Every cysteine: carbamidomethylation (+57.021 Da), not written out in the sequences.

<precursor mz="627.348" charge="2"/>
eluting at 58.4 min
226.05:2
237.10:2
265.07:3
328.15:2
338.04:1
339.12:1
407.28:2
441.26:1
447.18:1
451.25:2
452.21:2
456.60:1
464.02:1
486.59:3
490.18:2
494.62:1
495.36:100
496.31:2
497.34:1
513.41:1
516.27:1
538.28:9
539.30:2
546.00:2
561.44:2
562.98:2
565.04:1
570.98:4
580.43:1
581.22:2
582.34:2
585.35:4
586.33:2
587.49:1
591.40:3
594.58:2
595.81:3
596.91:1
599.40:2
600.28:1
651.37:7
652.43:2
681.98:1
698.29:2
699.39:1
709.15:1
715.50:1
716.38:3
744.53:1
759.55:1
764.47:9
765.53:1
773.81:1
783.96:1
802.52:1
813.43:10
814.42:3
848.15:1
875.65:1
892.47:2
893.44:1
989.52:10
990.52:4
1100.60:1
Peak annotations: y8++ at 495.36, y8 at 989.52, y4 at 538.28, y6 at 764.47, y5 at 651.37, y8 isotope at 990.52, b5-H2O at 585.35, b6 at 716.38, b2 at 265.07, y7 at 892.47, a2 at 237.10, b6-H2O at 698.29, y3 at 451.25, y4 isotope at 539.30, y5 isotope at 652.43, y6 isotope at 765.53, y7 isotope at 893.44
Call: YTPQLLSYLR (confidence 0.99)
Explained intensity: 66%
Source protein: Dynein assembly factor with WD repeat domains 1 (TCDM_03263, V5BP59)
Residues: 60-69
Measured neutral mass: 1252.681 Da

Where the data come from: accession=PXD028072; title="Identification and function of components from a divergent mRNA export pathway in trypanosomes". This sample is of Trypanosoma cruzi Dm28c origin. Sample conditions: strain: Dm28c; genotype: wild type. enzyme=trypsin. The instrument in this experiment was LTQ Orbitrap XL ETD. Fragment masses are of low resolution, good to about 0.5 m/z.